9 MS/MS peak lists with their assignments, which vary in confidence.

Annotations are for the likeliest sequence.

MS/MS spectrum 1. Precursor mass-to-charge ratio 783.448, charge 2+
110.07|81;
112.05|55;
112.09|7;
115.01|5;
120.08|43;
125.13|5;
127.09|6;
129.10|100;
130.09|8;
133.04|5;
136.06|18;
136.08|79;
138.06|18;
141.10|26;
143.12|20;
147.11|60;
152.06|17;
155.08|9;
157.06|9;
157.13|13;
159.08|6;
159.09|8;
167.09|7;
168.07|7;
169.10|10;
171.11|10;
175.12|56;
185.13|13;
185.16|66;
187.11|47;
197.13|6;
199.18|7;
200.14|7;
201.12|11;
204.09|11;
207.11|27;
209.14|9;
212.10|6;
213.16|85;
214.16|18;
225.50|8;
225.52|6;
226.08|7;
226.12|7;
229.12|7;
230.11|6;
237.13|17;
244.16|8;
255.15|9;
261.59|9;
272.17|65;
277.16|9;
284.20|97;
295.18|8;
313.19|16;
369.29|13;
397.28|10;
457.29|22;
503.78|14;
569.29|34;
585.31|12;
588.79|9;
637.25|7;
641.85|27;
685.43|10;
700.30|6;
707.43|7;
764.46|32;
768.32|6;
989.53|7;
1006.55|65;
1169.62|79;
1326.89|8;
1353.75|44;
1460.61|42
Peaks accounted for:
175.12,y1 +R
272.17,y2 +P
457.29,y3 +K(cam)
707.43,y5 +HI
764.46,y6 +G
1006.55,y8 +NQ
503.78,y8^2
1169.62,y9 +Y
585.31,y9^2
641.85,y10^2 +L
1353.75,y11 +A
213.16,b2 +LV
284.20,b3 +A
397.28,b4 +L
255.15,y2-17
989.53,y8-17
185.16,a2
369.29,a4
143.12,int. VA-28
157.13,int. AL-28
171.11,int. VA
185.13,int. AL
277.16,int. LY
110.07,H immonium
112.09,R-17 immonium
136.08,Y immonium
Best candidate: LVALYNQGHIK(cam)PR (prob. 65%) or LVALYNQGH(cam)IKPR (prob. 10%)

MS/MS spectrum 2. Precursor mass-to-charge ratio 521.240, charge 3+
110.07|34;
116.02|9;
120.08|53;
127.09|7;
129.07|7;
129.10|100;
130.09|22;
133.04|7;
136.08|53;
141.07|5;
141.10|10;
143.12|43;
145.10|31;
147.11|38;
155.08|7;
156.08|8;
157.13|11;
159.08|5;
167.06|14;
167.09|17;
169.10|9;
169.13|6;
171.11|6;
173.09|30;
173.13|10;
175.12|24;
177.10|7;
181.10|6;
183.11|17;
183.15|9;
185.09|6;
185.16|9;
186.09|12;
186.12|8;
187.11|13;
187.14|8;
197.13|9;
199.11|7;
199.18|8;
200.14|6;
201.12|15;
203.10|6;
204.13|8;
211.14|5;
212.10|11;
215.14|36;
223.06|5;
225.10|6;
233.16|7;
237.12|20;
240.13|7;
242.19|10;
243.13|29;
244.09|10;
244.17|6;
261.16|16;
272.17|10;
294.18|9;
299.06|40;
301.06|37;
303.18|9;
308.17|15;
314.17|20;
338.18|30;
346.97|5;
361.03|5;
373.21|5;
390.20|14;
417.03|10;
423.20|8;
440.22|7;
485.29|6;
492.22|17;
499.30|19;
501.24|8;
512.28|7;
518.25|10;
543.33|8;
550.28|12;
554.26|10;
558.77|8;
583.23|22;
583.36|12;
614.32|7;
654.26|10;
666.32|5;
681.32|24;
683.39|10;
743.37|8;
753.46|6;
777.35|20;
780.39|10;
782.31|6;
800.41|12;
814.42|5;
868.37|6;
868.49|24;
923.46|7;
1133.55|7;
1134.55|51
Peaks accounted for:
147.11,y1 +K
390.20,y3 +NE
518.25,y4 +Q
681.32,y5 +Y
780.39,y6 +V
308.17,b2 +(cam)-HI
423.20,b3 +D
212.10,b3^2
583.23,b4 +C(cam)
654.26,b5 +A
782.31,b6 +Q
129.10,y1-18
130.09,y1-17
501.24,y4-17
167.09,a1
110.07,H immonium
133.04,C(cam) immonium
136.08,Y immonium
Best candidate: (cam)-HIDC(cam)AQVYQNEK (prob. 65%) or H(cam)IDC(cam)AQVYQNEK (prob. 10%)

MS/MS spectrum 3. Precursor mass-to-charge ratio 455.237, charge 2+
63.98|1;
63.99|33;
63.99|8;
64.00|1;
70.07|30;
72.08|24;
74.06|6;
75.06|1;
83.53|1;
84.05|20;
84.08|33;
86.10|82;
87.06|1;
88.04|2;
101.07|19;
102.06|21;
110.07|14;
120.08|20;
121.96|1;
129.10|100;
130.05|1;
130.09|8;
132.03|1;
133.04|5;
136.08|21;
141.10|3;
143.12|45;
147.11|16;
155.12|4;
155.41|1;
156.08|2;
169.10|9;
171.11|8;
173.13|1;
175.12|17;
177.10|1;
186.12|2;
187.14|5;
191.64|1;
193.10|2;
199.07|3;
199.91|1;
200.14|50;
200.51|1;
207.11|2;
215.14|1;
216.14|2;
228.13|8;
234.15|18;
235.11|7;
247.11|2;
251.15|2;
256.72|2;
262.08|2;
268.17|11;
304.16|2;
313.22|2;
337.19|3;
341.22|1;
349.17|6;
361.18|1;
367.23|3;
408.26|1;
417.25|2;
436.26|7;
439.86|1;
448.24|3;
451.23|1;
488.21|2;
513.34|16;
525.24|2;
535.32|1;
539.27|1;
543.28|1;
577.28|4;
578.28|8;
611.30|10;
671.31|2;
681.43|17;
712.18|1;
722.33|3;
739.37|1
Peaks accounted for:
147.11,y1 +K
234.15,y2 +S
349.17,y3 +D
448.24,y4 +V
611.30,y5 +Y
739.37,y6 +Q
171.11,b2 +GL
129.10,y1-18
130.09,y1-17
216.14,y2-18
722.33,y6-17
361.18,y6-18^2
143.12,a2
72.08,V immonium
84.05,Q-17 immonium
84.08,K-17 immonium
86.10,L/I immonium
88.04,D immonium
101.07,Q immonium
136.08,Y immonium
Best candidate: GLQYVDSK (prob. 90%)
Mods: none; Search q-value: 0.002

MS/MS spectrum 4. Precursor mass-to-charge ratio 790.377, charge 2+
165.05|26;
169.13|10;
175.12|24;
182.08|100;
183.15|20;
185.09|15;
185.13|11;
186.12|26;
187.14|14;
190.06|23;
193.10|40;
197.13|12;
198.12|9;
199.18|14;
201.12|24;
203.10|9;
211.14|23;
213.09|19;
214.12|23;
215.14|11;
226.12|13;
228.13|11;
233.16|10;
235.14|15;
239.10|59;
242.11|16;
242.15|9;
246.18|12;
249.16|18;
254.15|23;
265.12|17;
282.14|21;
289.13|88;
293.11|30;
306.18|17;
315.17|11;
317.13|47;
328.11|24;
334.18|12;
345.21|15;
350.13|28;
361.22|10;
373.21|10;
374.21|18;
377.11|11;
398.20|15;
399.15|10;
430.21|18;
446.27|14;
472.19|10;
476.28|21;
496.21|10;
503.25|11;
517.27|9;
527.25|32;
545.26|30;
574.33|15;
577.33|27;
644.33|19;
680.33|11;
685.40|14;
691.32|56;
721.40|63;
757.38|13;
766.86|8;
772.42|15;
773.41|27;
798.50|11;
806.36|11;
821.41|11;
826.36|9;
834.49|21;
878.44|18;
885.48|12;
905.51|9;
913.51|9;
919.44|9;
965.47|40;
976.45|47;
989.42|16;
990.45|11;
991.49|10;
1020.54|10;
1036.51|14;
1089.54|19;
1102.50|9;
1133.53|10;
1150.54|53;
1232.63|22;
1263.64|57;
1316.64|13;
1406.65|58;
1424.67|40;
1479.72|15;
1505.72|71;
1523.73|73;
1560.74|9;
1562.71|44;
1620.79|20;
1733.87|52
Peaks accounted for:
175.12,y1 +R
361.22,y3 +SV
821.41,y7
878.44,y8 +G
965.47,y9 +S
1036.51,y10 +A
1150.54,y11 +N
1263.64,y12 +I
317.13,b2 +(cam)-C(cam)V
430.21,b3 +I
1133.53,y11-17
190.06,a1
289.13,a2
Best candidate: (cam)-C(cam)VINASGPFTDSVR (prob. 70%)

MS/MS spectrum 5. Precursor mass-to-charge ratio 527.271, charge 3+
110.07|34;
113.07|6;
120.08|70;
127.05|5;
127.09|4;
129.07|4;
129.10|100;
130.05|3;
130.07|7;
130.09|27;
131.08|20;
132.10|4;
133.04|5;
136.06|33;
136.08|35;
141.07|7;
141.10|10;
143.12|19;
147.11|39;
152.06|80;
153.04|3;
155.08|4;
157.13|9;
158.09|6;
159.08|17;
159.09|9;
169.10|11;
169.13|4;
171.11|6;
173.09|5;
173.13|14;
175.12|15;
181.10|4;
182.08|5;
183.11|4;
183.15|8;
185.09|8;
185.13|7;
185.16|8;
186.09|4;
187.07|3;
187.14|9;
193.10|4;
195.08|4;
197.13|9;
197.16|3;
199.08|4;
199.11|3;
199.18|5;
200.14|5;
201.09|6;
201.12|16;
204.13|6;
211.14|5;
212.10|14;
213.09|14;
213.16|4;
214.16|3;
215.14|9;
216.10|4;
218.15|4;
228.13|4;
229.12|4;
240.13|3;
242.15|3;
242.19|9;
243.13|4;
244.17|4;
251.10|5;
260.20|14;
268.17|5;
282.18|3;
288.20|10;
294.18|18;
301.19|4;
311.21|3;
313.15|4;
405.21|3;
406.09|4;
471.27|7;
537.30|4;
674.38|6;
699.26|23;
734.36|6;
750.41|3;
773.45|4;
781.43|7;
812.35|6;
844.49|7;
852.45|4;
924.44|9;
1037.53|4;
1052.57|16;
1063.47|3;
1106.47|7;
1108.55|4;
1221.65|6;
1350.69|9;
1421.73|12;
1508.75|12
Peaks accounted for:
147.11,y1 +K
260.20,y2 +L
924.44,y8
1037.53,y9 +L
1108.55,y10 +A
1221.65,y11 +L
1350.69,y12 +E
1421.73,y13 +A
1508.75,y14 +S
159.08,b2 +AS
129.10,y1-18
130.09,y1-17
242.19,y2-18
471.27,y4-17
141.07,b2-18
212.10,b3-18
131.08,a2
Best candidate: ASAELALGENNEVLK and a sodium ion in place of a proton (+21.982 Da), position not fixed by the fragments (prob. 90%)

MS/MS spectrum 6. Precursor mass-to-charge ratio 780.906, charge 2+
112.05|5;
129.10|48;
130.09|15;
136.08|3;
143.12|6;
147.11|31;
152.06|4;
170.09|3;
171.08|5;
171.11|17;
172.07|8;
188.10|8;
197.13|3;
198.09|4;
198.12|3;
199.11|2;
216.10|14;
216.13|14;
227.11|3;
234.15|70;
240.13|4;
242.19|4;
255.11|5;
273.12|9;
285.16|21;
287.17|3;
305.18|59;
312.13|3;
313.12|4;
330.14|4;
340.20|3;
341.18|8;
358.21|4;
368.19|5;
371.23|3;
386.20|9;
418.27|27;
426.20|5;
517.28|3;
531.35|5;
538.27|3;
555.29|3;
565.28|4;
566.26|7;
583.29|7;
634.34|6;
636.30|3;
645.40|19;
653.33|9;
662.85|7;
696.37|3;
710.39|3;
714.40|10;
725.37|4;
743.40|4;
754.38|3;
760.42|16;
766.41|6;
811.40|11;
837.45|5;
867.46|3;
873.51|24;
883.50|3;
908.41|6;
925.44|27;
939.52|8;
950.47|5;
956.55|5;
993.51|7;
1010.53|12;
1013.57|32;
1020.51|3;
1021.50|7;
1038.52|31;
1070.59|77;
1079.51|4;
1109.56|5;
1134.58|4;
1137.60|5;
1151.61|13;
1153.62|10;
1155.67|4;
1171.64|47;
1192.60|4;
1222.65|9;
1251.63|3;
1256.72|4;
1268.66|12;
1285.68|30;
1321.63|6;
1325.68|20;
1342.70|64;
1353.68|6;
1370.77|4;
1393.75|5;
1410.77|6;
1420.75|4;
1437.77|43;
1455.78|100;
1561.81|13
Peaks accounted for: none
Best candidate: unidentified

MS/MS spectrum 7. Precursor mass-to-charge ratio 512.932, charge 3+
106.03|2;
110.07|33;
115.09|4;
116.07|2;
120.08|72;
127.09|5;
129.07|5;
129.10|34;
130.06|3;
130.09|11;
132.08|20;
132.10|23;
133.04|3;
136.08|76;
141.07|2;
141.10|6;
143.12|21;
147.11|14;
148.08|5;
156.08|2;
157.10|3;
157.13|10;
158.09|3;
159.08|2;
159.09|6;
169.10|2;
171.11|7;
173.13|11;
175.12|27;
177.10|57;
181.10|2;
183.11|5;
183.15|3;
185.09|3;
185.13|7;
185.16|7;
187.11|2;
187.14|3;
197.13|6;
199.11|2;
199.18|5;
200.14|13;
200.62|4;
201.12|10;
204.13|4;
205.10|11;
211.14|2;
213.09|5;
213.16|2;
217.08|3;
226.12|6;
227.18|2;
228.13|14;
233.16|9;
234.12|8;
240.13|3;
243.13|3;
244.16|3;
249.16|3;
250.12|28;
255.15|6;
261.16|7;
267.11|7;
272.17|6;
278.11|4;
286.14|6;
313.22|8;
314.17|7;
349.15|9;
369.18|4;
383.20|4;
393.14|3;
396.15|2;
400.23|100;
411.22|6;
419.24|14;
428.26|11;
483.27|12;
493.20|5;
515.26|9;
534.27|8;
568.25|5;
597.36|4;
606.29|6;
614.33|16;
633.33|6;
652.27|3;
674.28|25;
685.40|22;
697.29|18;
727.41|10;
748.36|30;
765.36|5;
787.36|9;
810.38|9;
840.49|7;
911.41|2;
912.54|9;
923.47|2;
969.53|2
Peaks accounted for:
175.12,y1 +R
400.23,y3 +PQ
200.62,y3^2
515.26,y4 +D
614.33,y5 +V
727.41,y6 +I
840.49,y7 +L
969.53,y8 +E
205.10,b1 +(cam)-F
568.25,b4 +PEH
697.29,b5 +E
349.15,b5^2
810.38,b6 +L
923.47,b7 +I
158.09,y1-17
383.20,y3-17
177.10,a1
493.20,int. PEHE
606.29,int. PEHEL
110.07,H immonium
120.08,F immonium
Best candidate: (cam)-FPEHELIVDPQR (prob. 80%) or FPEH(cam)ELIVDPQR (prob. 5%)

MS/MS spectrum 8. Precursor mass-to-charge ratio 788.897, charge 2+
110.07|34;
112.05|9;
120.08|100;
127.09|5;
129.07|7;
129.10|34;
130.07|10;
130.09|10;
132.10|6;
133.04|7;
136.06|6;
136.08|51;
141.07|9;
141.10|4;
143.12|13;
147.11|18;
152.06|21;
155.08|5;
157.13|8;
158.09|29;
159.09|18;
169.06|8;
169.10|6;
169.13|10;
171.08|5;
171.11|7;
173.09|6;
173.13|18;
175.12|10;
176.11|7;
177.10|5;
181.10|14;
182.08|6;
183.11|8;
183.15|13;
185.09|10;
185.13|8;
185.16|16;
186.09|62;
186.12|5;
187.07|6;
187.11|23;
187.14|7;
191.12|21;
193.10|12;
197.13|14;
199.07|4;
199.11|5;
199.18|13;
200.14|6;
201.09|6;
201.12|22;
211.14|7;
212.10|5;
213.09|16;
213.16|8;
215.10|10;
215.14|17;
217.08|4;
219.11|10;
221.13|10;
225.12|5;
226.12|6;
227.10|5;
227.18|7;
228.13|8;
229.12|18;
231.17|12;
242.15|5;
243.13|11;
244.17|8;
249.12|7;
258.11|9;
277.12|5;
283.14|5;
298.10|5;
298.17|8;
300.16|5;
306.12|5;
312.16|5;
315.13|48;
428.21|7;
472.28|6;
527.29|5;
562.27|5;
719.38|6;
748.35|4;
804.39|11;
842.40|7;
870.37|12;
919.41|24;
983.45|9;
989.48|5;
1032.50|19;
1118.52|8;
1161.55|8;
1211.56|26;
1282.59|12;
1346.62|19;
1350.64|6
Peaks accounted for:
132.10,y1 +L
231.17,y2 +V
186.09,b2 +NA
315.13,b3 +E
428.21,b4 +I
842.40,b8
989.48,b9 +F
1118.52,b10 +E
1346.62,b12 +LD
213.16,y2-18
169.06,b2-17
298.10,b3-17
158.09,a2
300.16,int. EIG
120.08,F immonium
Best candidate: NAEIGNKDFELDVL (prob. 99%)
Mods: none; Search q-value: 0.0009

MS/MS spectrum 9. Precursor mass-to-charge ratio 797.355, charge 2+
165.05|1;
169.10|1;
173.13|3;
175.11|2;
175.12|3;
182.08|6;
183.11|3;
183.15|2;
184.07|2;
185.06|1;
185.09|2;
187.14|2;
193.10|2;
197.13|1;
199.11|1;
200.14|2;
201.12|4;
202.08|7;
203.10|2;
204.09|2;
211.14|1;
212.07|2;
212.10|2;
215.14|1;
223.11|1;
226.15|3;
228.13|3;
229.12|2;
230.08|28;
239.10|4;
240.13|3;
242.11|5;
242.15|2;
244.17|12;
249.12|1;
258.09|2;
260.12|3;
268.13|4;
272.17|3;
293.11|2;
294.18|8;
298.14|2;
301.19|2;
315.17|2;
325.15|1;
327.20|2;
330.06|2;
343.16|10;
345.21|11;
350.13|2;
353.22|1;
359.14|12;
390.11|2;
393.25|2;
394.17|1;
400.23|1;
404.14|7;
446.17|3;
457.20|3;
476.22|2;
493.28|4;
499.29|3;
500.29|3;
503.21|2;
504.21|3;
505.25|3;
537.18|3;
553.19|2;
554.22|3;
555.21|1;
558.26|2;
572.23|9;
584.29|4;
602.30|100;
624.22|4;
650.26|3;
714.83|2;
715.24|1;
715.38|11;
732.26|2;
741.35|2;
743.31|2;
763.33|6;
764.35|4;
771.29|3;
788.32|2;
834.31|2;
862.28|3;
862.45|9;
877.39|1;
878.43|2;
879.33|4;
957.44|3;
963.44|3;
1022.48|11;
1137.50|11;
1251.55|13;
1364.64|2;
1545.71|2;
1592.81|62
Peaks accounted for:
244.17,y2 +PK
345.21,y3 +T
505.25,y4 +C(cam)
602.30,y5 +P
715.38,y6 +I
862.45,y7 +F
1022.48,y8 +C(cam)
1137.50,y9 +D
1251.55,y10 +N
1364.64,y11 +L
230.08,b2 +(cam)-GD
343.16,b3 +L
457.20,b4 +N
572.23,b5 +D
732.26,b6 +C(cam)
879.33,b7 +F
226.15,y2-18
327.20,y3-18
584.29,y5-18
212.07,b2-18
325.15,b3-18
554.22,b5-18
555.21,b5-17
715.24,b6-17
202.08,a2
315.17,a3
183.15,int. IP-28
199.11,int. TP
200.14,int. LN-28
201.12,int. DL-28
211.14,int. IP
228.13,int. LN
229.12,int. DL
258.09,int. PC(cam)
359.14,int. PC(cam)T
390.11,int. NDC(cam)
537.18,int. NDC(cam)F
Best candidate: (cam)-GDLNDC(cam)FIPC(cam)TPK (prob. 55%) or GD(cam)LNDC(cam)FIPC(cam)TPK (prob. 15%)

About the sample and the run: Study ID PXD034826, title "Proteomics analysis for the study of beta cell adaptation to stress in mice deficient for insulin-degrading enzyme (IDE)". The sample under study is from Mus musculus. The study asks how deficiency of insulin-degrading enzyme (IDE) affects protein homeostasis and the unfolded protein response in pancreatic beta cells. Islets from three IDE knockout and three wild-type non-obese diabetic (NOD) mice were compared by label-free proteomics, each sample injected three times. The protease used was trypsin. The instrument in this experiment was timsTOF. These are deconvoluted peaks, so an ion of higher charge, the precursor included, can appear at its 1+ m/z.